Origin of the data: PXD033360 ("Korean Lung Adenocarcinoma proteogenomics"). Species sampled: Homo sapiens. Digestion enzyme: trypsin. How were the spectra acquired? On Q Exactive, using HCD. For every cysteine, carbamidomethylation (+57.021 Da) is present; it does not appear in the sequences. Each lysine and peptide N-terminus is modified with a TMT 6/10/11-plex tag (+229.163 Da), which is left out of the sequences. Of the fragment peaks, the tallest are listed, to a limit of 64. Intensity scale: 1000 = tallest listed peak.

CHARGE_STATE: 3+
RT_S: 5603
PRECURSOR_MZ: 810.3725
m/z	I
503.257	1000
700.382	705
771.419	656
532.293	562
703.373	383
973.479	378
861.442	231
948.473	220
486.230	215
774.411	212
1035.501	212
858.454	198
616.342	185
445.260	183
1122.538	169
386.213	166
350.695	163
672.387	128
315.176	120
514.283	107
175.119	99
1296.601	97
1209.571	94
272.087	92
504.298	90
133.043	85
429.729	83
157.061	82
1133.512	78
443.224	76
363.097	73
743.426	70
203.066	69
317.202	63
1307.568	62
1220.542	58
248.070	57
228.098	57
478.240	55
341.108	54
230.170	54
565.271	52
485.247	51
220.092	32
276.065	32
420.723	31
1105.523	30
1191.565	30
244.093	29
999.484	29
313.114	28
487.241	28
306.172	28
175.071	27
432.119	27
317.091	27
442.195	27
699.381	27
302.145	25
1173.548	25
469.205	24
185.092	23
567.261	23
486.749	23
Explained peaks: 175.119 y1; 503.257 y5; 616.342 y6; 703.373 y7; 774.411 y8; 861.442 y9; 948.473 y10; 1035.501 y11; 1122.538 y12; 1209.571 y13; 1296.601 y14; 317.202 b1; 445.260 b2; 532.293 b3; 700.382 b5; 771.419 b6; 858.454 b7; 973.479 b8; 1133.512 b9; 1220.542 b10; 1307.568 b11; 302.145 y3-NH3; 485.247 y5-H2O; 486.230 y5-NH3; 1191.565 y13-H2O; 514.283 b3-H2O; 504.298 a3; 672.387 a5; 743.426 a6; 157.061 int(SS-H2O); 175.071 int(SS); 185.092 int(SP); 203.066 int(SD); 248.070 int(CS); 276.065 int(DC); 363.097 int(SDC); 442.195 int(PAASD); 133.043 Imm-C(cam); 230.170 cleaved tag
Potential peptides:
* SQSPAASDCSSSSSSASLPSSGR | 0.99
Modified residues: only the fixed ones
Theoretical neutral mass: 2428.0975 Da
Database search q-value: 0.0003
Source protein: BAG family molecular chaperone regulator 3 (BAG3, O95817)
Taxon: Homo sapiens
Neutral mass: 2428.096 Da